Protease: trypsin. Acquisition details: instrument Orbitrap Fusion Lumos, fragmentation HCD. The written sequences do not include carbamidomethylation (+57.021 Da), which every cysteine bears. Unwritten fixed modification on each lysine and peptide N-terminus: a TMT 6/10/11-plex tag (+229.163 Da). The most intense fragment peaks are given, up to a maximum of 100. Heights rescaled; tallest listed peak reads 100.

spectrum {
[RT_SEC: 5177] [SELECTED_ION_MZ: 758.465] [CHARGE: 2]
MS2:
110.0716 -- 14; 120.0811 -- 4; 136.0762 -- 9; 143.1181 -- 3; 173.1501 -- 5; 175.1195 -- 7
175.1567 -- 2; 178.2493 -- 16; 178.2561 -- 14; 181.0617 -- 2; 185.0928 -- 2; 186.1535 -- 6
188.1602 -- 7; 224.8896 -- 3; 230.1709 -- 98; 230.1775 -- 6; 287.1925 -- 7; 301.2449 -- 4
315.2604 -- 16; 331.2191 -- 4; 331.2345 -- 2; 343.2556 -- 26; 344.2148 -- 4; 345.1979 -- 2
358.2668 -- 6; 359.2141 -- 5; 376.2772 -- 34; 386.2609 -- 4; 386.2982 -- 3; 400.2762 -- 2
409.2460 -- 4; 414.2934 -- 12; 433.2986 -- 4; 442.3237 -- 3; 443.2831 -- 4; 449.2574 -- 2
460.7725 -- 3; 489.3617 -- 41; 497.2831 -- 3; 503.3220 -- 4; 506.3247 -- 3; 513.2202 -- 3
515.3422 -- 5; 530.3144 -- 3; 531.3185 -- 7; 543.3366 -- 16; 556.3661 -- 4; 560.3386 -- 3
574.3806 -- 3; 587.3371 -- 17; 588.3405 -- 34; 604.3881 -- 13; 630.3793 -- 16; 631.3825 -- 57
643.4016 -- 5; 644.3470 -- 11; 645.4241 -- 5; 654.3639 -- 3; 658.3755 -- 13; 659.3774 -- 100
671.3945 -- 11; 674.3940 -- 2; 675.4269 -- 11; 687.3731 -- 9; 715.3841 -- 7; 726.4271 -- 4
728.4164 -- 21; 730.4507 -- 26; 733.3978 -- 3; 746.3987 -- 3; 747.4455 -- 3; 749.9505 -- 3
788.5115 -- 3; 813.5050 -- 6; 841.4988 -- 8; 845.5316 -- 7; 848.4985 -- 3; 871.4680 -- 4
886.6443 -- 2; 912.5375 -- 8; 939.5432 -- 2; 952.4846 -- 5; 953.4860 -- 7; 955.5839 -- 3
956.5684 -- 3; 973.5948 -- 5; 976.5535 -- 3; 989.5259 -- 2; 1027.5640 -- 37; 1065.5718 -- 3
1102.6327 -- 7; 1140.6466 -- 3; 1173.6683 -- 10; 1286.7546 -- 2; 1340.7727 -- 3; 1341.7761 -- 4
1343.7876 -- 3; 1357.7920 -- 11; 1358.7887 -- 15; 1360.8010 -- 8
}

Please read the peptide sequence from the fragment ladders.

With a charge of 2+, the precursor at m/z 758.465 amounts to 1514.915 Da as a neutral molecule.

y series, reading in from the C-terminus, initial value water plus a proton (19.018):
y1 376.2772: +357.2594 = K(+229.16)
y2 489.3617: +113.0845 = L/I
y3 604.3881: +115.0264 = D
y4 675.4269: +71.0388 = A
y5 788.5115: +113.0846 = L/I
y6 845.5316: +57.0201 = G
y7 973.5948: +128.0632 = Q
y8 1102.6327: +129.0379 = E
y9 1173.6683: +71.0356 = A
From the final y ion to the whole peptide (MH+): 342.25 = L/I with the terminal +229.16

In the b series, reading runs from the N-terminus and begins at a proton (1.007):
b1 343.2556: +342.2483 = L/I with the terminal +229.16
b2 414.2934: +71.0378 = A
b3 543.3366: +129.0432 = E
b4 671.3945: +128.0579 = Q
b5 728.4164: +57.0219 = G
b6 841.4988: +113.0824 = L/I
b7 912.5375: +71.0387 = A
b8 1027.5640: +115.0265 = D
b9 1140.6466: +113.0826 = L/I
Remaining mass between the last b ion and MH+ - H2O: 357.27 = K(+229.16)

For the matched peptide, LAEQGIADIK, the calculated mass is 1514.907 Da. Note that the steps do not separate L from I.

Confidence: 0.99
Annotated peaks: y1 at 376.28, y2 at 489.36, y3 at 604.39, y4 at 675.43, y5 at 788.51, y6 at 845.53, y7 at 973.59, y8 at 1102.63, y9 at 1173.67, y9^2 at 587.34, b1 at 343.26, b2 at 414.29, b3 at 543.34, b4 at 671.39, b5 at 728.42, b6 at 841.50, b7 at 912.54, b8 at 1027.56, b9 at 1140.65, y1-H2O at 358.27, y7-H2O at 955.58, y7-NH3 at 956.57, b4-NH3 at 654.36, a1 at 315.26, a2 at 386.30, a3 at 515.34, a4 at 643.40, a6 at 813.51, precursor-NH3^2 at 749.95, whole tag at 230.17